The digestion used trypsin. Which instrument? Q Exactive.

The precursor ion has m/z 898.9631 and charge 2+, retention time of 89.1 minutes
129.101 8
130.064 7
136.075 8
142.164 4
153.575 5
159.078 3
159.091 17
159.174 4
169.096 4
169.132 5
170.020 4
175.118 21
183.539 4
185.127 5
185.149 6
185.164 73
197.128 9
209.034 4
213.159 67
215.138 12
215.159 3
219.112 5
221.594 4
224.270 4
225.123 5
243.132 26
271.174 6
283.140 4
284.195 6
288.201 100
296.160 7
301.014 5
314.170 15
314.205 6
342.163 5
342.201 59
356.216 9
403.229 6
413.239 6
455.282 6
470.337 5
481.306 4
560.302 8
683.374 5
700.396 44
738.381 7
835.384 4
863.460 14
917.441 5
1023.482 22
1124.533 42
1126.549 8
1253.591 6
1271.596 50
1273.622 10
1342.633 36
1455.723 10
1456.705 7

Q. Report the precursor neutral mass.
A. The expression (m/z − 1.00728) × 2 evaluates to 1795.912 Da.

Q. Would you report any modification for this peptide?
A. Yes. Reportable: carbamidomethylation on C8.

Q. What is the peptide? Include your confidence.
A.
1. VIEIAFTC[+57.0215]YPVTDLR | 99%

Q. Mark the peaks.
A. 136.075 (immonium Y); 169.132 (internal-PV-CO); 175.118 (y1); 185.127 (internal-IA); 185.164 (a2); 197.128 (internal-PV); 213.159 (b2); 215.138 (internal-IE-CO); 219.112 (internal-AF); 225.123 (internal-IE-H2O); 243.132 (internal-IE); 271.174 (y2-NH3); 288.201 (y2); 296.160 (internal-EIA-H2O); 314.170 (internal-EIA); 314.205 (a3); 342.201 (b3); 356.216 (internal-IEI); 403.229 (y3); 455.282 (b4); 683.374 (y6-NH3); 700.396 (y6); 863.460 (y7); 1023.482 (y8); 1124.533 (y9); 1253.591 (y10-H2O); 1271.596 (y10); 1342.633 (y11); 1455.723 (y12)

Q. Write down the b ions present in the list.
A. b2, b3 and b4.

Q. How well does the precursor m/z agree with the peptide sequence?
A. Referenced to the computed m/z of 898.9662, the error is -3.5 ppm.